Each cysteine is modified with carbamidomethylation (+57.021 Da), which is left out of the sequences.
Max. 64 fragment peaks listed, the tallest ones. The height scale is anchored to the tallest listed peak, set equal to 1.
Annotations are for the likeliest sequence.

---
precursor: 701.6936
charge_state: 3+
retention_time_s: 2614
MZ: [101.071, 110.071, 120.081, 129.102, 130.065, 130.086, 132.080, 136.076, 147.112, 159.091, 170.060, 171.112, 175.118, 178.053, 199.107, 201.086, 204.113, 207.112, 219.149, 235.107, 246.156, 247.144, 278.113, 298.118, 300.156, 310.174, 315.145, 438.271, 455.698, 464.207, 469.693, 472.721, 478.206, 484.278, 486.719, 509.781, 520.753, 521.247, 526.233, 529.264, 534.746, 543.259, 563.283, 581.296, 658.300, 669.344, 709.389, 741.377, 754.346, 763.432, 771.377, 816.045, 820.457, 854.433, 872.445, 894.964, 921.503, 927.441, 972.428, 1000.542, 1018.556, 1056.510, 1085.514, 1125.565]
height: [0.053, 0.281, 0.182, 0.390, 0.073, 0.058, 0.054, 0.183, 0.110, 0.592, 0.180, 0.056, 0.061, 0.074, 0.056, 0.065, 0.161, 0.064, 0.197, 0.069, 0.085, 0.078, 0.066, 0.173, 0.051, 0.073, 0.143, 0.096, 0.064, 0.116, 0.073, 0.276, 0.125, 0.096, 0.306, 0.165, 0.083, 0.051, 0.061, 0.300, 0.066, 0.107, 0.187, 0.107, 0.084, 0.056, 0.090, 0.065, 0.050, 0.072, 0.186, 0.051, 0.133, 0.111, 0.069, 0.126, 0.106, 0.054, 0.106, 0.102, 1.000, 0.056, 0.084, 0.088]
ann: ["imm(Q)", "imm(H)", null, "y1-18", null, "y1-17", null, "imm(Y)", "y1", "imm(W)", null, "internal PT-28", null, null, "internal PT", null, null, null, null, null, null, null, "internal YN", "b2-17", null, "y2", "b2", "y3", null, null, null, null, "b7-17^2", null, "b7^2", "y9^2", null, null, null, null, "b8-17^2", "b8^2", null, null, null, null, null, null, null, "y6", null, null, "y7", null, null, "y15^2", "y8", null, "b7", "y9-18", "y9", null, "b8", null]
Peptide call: WQKDYNHLPTGPLDKYK
Confidence: almost certain
Mods: none; Formula: C98H143N25O27; Error: +0.2 ppm; Bonds covered: 9 of 16; Organism: Homo sapiens; Stretches of unproven order: W1-Q2, K3-H7, P12-D14

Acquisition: The sample comes from Homo sapiens. Sample conditions: material: ejaculated spermatozoa. Proteolytic enzyme: trypsin. Fragmentation | HCD.